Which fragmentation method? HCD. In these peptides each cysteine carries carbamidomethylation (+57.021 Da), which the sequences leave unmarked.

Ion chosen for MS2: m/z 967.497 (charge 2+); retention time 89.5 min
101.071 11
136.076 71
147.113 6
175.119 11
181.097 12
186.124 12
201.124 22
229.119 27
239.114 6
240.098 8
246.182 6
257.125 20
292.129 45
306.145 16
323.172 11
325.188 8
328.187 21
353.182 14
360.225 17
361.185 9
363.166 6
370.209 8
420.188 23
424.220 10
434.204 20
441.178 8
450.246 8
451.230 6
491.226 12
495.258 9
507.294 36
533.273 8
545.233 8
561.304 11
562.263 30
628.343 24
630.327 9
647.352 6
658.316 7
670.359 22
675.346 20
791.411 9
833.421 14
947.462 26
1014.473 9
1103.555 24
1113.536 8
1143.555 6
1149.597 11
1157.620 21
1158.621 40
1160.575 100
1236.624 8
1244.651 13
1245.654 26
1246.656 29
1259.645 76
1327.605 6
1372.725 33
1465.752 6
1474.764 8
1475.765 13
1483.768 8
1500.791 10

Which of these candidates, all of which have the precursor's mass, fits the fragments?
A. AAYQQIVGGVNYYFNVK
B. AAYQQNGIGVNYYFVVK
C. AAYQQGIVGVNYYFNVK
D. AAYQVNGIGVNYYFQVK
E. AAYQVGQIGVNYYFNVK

Answer: A
Matched b and y ions per candidate: 17 for A, 7 for B, 13 for C, 6 for D and 12 for E.

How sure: confident
Peak annotations: 147.113: y1; 246.182: y2; 360.225: y3; 507.294: y4; 670.359: y5; 833.421: y6; 947.462: y7; 1103.555: y9; 1160.575: y10; 1259.645: y11; 630.327: y11 2+; 1372.725: y12; 1500.791: y13; 306.145: b3; 434.204: b4; 562.263: b5; 675.346: b6; 1143.555: y10-NH3; 1483.768: y13-NH3; 545.233: b5-NH3; 658.316: b6-NH3; 647.352: a6; 257.125: int QQ; 292.129: int YQ; 361.185: int FNV; 363.166: int AYQ; 370.209: int QQI; 420.188: int YQQ; 441.178: int NYY; 491.226: int AYQQ; 533.273: int YQQI; 101.071: imm(Q); 136.076: imm(Y)